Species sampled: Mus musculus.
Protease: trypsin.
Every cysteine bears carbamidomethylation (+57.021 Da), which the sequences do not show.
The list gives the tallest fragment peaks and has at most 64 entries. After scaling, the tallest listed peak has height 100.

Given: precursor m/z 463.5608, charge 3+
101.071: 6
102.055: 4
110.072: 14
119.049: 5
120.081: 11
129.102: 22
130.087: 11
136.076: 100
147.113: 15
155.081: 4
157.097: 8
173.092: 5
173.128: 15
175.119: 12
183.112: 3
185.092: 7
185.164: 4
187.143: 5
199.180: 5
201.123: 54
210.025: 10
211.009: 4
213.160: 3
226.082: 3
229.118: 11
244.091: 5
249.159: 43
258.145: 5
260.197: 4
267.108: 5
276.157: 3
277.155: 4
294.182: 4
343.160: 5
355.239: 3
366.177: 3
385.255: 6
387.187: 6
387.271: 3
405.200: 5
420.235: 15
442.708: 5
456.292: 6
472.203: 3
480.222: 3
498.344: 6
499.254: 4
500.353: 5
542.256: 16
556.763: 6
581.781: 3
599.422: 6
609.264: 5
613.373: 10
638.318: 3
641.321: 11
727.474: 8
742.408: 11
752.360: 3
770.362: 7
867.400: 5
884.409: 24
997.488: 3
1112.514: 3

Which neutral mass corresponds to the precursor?
The m/z less the proton mass (1.00728), all multiplied by 3, is 1387.661 Da.

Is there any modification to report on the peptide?
No modification to report.

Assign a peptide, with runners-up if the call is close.
YIDINEVHEEK
P(correct): 0.99

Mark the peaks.
mz,ion
102.06,imm. E
110.07,imm. H
129.10,y1-H2O+
130.09,y1-NH3+
136.08,imm. Y
147.11,y1+
201.12,int. ID-CO
226.08,int. NE-H2O
229.12,int. ID
244.09,int. NE
249.16,a2+
258.15,y2-H2O+
267.11,int. HE
276.16,y2+
277.16,b2+
343.16,int. DIN
366.18,int. EVH
387.19,y3-H2O+
405.20,y3+
442.71,y7++
472.20,int. DINE
480.22,int. NEVH
499.25,y8++
542.26,y4+
556.76,y9++
641.32,y5+
752.36,y6-H2O+
770.36,y6+
867.40,y7-NH3+
884.41,y7+
997.49,y8+
1112.51,y9+

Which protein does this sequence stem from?
Leucine-rich repeat-containing protein 19 (Lrrc19, Q8BZT5), residues 354 to 364.

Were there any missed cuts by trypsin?
No site was missed.

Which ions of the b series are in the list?
b2.